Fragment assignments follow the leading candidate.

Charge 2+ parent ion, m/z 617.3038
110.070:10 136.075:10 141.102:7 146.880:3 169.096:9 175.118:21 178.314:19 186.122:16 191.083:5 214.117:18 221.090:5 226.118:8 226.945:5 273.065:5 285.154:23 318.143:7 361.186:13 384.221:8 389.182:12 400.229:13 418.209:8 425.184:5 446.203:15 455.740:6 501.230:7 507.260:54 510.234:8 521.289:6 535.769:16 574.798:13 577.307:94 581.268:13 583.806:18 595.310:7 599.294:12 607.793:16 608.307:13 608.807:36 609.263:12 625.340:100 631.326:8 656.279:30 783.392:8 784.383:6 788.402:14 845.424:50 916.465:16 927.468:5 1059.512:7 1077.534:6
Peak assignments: 625.34 y6+; 507.26 y10++; 845.42 y8+; 175.12 y1+; 535.77 y11++; 916.47 y9+; 446.20 b5+; 788.40 y7+; 581.27 a6+; 400.23 y4+; 361.19 a4+; 389.18 b4+; 609.26 b6+; 136.08 imm Y; 169.10 int. PA; 226.12 int. PQ; 418.21 a5+; 318.14 b3+; 141.10 int. PA-CO; 221.09 b2+
ID: YGPAGYPQPGAR, 0.99
Intensity explained: 49%
Backbone bonds with an ion: 8 of 11
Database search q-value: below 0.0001
Specificity: one end was not made by the enzyme
Stretches of unproven order: P7-Q8, P9-A11

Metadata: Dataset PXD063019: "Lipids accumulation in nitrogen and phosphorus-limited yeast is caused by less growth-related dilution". Organisms in this study: Yarrowia lipolytica and Rhodotorula toruloides. Sample conditions: strain: IFO0880; material: cells; method: label-free data-dependent acquisition, Orbitrap Fusion Lumos. The enzyme used for digestion was trypsin. Ion dissociation was performed by HCD.